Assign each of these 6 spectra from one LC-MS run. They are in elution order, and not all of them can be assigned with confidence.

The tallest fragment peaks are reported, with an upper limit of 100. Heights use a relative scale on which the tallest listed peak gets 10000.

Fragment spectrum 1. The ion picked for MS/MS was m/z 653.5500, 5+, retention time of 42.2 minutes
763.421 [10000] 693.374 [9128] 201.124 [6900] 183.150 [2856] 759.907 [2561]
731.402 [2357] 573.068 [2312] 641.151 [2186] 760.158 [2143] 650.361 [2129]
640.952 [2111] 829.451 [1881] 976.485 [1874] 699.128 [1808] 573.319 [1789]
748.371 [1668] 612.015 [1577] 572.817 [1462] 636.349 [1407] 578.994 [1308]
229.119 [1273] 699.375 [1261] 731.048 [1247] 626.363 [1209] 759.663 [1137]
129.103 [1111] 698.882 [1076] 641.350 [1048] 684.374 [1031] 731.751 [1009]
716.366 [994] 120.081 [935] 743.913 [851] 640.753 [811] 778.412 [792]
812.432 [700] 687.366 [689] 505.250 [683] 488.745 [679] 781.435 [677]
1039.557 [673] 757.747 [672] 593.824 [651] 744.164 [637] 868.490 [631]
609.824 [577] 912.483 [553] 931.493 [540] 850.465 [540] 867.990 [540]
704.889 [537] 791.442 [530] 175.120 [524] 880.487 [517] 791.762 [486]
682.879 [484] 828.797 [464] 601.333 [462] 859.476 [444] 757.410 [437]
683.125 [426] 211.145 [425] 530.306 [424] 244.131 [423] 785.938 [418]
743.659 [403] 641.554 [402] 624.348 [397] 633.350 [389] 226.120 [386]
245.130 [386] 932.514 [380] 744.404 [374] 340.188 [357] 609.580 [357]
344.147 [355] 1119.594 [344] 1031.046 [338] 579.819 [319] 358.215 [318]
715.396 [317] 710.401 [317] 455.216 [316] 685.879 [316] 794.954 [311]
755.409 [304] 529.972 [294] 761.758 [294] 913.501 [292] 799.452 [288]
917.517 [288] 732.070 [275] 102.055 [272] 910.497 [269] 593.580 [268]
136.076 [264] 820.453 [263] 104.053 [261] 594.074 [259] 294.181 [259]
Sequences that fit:
#1 DIDKPFLM[Oxidation]PIEDVFSITGRGTVVTGRVER: probable, 90%
Explained intensity: 58%; Bond coverage: 13 of 28; Protein: Elongation factor Tu (tuf, A0A1M6M036); Residues: 211-239
Matched peaks:
175.120	y(1)
529.972	y(15)+++
867.990	y(16)++
578.994	y(16)+++
917.517	y(17)++
612.015	y(17)+++
650.361	y(18)+++
1039.557	y(19)++
693.374	y(19)+++
763.421	y(21)+++
812.432	y(22)+++
931.493	y(25)+++
229.119	b(2)
344.147	b(3)
716.366	b(6)
829.451	b(7)
976.485	b(8)
488.745	b(8)++
731.048	b(19)+++
799.452	y(7)-NH3
685.879	y(13)-NH3++
785.938	y(15)-NH3++
859.476	y(16)-NH3++
1031.046	y(19)-NH3++
455.216	b(4)-NH3
912.483	b(8)-CH4SO
201.124	a(2)
640.753	precursor-CH4SO^5
183.150	internal PI-CO
211.145	internal PI
244.131	internal DK
245.130	internal PF
340.188	internal PIE
358.215	internal PFL
505.250	internal PFLM[Oxidation]
102.055	imm E
104.053	imm M
120.081	imm F
530.306	y(15)+++ M+1
640.952	precursor-CH4SO^5 M+1
641.151	precursor-CH4SO^5 M+2
641.350	precursor-CH4SO^5 M+3
868.490	y(16)++ M+1

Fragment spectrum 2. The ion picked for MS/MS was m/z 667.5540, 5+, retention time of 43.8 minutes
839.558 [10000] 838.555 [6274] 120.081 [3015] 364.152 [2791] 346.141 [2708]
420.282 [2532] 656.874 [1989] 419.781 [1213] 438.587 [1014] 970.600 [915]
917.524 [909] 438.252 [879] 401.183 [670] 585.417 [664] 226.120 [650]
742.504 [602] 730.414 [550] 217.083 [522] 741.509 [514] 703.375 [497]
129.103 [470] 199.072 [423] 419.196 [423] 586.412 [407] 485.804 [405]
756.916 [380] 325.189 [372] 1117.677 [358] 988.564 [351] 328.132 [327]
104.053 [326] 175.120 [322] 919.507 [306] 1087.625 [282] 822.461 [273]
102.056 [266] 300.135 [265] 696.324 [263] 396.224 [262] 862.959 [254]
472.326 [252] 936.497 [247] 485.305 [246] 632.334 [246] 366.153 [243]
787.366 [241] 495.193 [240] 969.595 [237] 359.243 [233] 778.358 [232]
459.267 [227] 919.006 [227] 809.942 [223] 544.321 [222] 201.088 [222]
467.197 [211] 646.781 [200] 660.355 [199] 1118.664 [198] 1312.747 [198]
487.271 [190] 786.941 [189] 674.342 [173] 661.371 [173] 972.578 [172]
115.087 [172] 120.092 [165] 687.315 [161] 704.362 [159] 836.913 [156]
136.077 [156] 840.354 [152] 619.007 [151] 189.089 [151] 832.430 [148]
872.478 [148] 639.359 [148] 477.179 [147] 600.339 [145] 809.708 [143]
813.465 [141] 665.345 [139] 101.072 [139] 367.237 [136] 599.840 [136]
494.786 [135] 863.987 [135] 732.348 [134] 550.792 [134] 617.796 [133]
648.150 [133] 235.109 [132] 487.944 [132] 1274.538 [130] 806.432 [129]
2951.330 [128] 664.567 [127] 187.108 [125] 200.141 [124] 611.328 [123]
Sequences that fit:
#1 EAAPYMQKEEDVISVALFPQVAPQFLKER: uncertain, 45%
#2 EAAPYMQKEEDVLSVALFPQVAPQFLKER: uncertain, 45%
The I/L forms fit the peaks equally well.
Matched peaks (best match):
175.120	y(1)
917.524	y(7)
459.267	y(7)++
988.564	y(8)
494.786	y(8)++
1087.625	y(9)
544.321	y(9)++
1312.747	y(11)
656.874	y(11)++
438.252	y(11)+++
730.414	y(12)++
487.271	y(12)+++
786.941	y(13)++
822.461	y(14)++
201.088	b(2)
646.781	b(11)++
696.324	b(12)++
599.840	y(10)-NH3++
813.465	y(14)-H2O++
1274.538	b(11)-H2O
687.315	b(12)-H2O++
787.366	b(14)-H2O++
836.913	b(15)-H2O++
102.056	a(1)
325.189	internal PQV
396.224	internal PQVA
101.072	imm Q
104.053	imm M
120.081	imm F
136.077	imm Y
438.587	y(11)+++ M+1
600.339	y(10)-NH3++ M+1
Probably mixed in: ESFMPGVLLAIR, 2+, precursor 666.88. Ions: b(2) 217.083, y(3) 359.243, b(3) 364.152, y(4) 472.326, b(4) 495.193, y(8) 838.555, y(9) 969.595

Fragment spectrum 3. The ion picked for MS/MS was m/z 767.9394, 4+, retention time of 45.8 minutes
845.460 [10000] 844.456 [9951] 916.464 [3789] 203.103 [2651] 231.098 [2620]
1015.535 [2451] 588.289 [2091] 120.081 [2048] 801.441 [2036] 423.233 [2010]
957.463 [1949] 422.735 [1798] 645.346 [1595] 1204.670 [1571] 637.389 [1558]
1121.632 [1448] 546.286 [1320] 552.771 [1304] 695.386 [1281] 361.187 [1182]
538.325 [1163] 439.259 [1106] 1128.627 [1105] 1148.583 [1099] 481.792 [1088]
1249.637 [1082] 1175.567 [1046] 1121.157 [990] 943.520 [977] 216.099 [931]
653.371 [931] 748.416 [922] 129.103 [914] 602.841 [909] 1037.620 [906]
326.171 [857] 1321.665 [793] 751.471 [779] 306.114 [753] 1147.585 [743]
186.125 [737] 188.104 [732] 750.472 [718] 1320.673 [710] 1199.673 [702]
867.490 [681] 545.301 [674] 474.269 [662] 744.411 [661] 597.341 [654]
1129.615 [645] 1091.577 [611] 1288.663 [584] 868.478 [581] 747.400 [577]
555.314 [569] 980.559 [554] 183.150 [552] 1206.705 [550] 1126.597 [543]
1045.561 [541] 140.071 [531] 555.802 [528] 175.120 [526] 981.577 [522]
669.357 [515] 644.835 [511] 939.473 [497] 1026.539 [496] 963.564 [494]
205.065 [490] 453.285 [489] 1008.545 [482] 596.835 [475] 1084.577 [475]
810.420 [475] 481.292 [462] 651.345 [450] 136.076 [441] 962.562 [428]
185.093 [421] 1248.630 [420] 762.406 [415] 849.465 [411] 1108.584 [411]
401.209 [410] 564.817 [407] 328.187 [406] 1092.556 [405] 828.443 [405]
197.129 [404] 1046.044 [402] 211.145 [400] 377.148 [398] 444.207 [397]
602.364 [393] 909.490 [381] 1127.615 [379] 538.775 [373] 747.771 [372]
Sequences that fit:
#1 NTLDLTAVPVVKYLSHLPVVVDPSHGIGK: probable, 90%
Explained intensity: 14%; Bond coverage: 9 of 28; Protein: 3-deoxy-D-arabinoheptulosonate-7-phosphate synthase (SAMN02745219_02016, A0A1M6HH23); Residues: 248-276
Matched peaks:
695.386	y(7)
810.420	y(8)
909.490	y(9)
1008.545	y(10)
1204.670	y(12)
602.841	y(12)++
1121.157	y(21)++
747.771	y(21)+++
216.099	b(2)
444.207	b(4)
828.443	b(8)
981.577	b(18)++
129.103	y(1)-H2O
186.125	y(2)-H2O
545.301	y(11)-H2O++
762.406	y(15)-H2O++
867.490	b(16)-H2O++
1121.632	b(21)-NH3++
188.104	a(2)
136.076	imm Y
Probably mixed in: NVGKGGDDTLFALVDGVVSFHR, 3+, precursor 768.40. Ions: y(1) 175.120, y(5) 645.346, y(7) 801.441, y(8) 916.464, b(10) 957.463, y(9) 1015.535, y(10) 1128.627, b(13) 1288.663

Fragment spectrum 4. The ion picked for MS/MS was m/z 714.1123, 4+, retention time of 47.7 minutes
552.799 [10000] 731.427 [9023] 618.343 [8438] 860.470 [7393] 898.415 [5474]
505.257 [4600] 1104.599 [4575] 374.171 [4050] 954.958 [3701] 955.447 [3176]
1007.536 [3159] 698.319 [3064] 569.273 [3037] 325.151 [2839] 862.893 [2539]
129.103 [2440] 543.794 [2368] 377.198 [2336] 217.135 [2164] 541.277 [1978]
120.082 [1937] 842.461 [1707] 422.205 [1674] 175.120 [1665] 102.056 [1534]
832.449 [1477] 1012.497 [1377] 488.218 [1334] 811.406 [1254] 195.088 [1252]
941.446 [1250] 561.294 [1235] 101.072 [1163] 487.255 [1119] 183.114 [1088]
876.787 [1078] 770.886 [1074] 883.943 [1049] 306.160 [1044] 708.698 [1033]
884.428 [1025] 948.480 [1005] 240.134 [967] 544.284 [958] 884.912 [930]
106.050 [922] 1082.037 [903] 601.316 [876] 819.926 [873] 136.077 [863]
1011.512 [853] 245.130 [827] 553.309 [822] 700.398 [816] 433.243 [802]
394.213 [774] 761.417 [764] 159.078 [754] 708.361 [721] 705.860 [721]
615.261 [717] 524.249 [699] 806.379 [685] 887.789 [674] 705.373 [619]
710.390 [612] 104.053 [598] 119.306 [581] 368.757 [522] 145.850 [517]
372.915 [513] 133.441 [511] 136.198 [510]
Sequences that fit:
#1 GHYQEIM[Oxidation]EQLDHLNALLASIQKQAS: probable, 90%
Explained intensity: 17%; Bond coverage: 10 of 24; Protein: Metallo-beta-lactamase family protein (SAMN02745219_00658, A0A1M6CFG6); Residues: 496-520
Matched peaks:
106.050	y(1)
433.243	y(4)
561.294	y(5)
761.417	y(7)
832.449	y(8)
195.088	b(2)
615.261	b(5)
862.893	b(14)++
898.415	b(15)++
954.958	b(16)++
159.078	y(2)-H2O
101.072	imm Q
102.056	imm E
104.053	imm M
136.077	imm Y

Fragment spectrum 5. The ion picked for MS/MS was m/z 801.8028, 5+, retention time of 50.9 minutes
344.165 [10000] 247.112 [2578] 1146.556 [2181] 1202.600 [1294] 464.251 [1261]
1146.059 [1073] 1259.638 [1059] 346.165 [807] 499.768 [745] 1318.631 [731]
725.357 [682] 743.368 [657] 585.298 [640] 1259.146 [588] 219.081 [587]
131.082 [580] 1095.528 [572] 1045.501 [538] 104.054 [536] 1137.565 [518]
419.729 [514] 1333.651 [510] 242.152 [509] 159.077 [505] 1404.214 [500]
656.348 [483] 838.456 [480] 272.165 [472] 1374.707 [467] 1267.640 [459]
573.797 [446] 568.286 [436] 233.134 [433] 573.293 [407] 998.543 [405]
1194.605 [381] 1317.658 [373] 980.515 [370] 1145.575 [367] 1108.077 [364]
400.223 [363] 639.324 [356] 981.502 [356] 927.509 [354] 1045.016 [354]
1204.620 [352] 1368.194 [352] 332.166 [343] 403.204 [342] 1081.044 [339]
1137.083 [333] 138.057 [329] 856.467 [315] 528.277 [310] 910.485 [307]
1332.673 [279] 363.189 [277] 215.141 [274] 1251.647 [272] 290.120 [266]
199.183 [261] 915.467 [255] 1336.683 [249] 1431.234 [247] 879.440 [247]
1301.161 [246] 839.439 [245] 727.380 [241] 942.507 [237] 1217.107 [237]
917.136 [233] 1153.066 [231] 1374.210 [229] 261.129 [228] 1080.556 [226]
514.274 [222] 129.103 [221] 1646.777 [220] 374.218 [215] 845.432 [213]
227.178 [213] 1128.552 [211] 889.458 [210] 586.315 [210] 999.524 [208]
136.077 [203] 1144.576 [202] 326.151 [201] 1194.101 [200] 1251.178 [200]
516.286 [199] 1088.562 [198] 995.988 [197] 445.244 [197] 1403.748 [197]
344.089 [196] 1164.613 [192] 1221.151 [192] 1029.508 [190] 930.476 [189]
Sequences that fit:
#1 SALQNAASIAAM[Oxidation]ILTTETLVAEKPEKEKDTGMGGGMPPM: probable, 85%
#2 another sequence or form: outside chance, 15%
Explained intensity: 53%; Bond coverage: 16 of 38; Protein: Chaperonin GroEL (groEL, A0A1M6E6S5); Residues: 501-539
Matched peaks:
247.112	y(2)
344.165	y(3)
1045.016	y(20)++
1317.658	y(25)++
1202.600	y(35)+++
159.077	b(2)
272.165	b(3)
400.223	b(4)
514.274	b(5)
585.298	b(6)
656.348	b(7)
743.368	b(8)
856.467	b(9)
927.509	b(10)
998.543	b(11)
1145.575	b(12)
1221.151	b(24)++
568.286	b(6)-NH3
639.324	b(7)-NH3
725.357	b(8)-H2O
838.456	b(9)-H2O
839.439	b(9)-NH3
910.485	b(10)-NH3
980.515	b(11)-H2O
981.502	b(11)-NH3
1128.552	b(12)-NH3
131.082	a(2)
199.183	internal IL-CO
215.141	internal LT
219.081	internal AM[Oxidation]
227.178	internal IL
233.134	internal M[Oxidation]I-CO
242.152	internal LQ
261.129	internal M[Oxidation]I
290.120	internal AAM[Oxidation]
332.166	internal AM[Oxidation]I
403.204	internal IAAM[Oxidation]
104.054	imm M

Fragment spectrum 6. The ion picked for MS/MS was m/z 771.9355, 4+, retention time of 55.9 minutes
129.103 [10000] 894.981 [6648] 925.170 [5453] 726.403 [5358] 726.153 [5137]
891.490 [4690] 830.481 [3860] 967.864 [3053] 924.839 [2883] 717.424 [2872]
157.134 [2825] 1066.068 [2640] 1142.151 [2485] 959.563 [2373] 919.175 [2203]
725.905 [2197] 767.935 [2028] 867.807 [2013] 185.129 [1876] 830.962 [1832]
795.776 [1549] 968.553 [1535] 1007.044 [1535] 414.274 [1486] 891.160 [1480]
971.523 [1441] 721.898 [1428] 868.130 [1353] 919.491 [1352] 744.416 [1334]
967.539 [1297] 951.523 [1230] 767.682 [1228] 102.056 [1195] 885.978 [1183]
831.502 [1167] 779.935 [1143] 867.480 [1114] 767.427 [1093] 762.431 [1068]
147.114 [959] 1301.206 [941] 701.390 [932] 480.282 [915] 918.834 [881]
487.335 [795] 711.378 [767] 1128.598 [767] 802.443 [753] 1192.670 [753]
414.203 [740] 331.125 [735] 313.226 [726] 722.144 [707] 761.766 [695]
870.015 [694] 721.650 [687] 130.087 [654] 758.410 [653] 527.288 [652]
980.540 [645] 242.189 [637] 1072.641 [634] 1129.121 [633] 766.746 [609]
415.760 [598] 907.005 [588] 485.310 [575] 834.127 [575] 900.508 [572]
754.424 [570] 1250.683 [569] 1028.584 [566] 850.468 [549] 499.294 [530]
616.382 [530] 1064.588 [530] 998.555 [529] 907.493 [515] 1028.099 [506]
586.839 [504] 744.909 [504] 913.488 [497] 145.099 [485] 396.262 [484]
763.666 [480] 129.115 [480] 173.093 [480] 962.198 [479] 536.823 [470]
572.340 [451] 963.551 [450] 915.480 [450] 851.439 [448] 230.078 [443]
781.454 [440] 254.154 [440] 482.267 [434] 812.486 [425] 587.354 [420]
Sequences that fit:
#1 ALKTATDTPMEVARTLLEALEITERLAK: secure, 99%
Explained intensity: 57%; Bond coverage: 18 of 27; Protein: Formiminotetrahydrofolate cyclodeaminase (SAMN02745219_02209, A0A1M6I5P9); Residues: 112-139
Matched peaks:
147.114	y(1)
487.335	y(4)
616.382	y(5)
717.424	y(6)
415.760	y(7)++
959.563	y(8)
480.282	y(8)++
1072.641	y(9)
536.823	y(9)++
572.340	y(10)++
1028.099	y(18)++
1142.151	y(20)++
761.766	y(20)+++
1192.670	y(21)++
867.480	y(23)+++
891.160	y(24)+++
924.839	y(25)+++
967.539	y(26)+++
725.905	y(26)++++
185.129	b(2)
313.226	b(3)
414.274	b(4)
485.310	b(5)
701.390	b(7)
802.443	b(8)
850.468	b(16)++
907.005	b(17)++
971.523	b(18)++
1007.044	b(19)++
918.834	b(25)+++
129.103	y(1)-H2O
130.087	y(1)-NH3
870.015	y(15)-NH3++
396.262	b(4)-H2O
157.134	a(2)
767.427	precursor-H2O++++
767.682	precursor-NH3++++
102.056	imm E
129.115	imm R
726.153	y(26)++++ M+1
726.403	y(26)++++ M+2
767.935	precursor-NH3++++ M+1
867.807	y(23)+++ M+1
919.175	b(25)+++ M+1
925.170	y(25)+++ M+1

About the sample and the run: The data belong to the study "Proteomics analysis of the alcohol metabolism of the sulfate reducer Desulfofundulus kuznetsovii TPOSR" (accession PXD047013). The sample analysed here came from Desulfofundulus sp. TPOSR. Sample details: strain: TPOSR (DSM 110707); genome: GCF_011393055.1; material: cells; treatment: lactate (20 mM) as electron donor; time: mid-exponential phase. Protease used: trypsin. Acquisition: HCD on Orbitrap Exploris 480.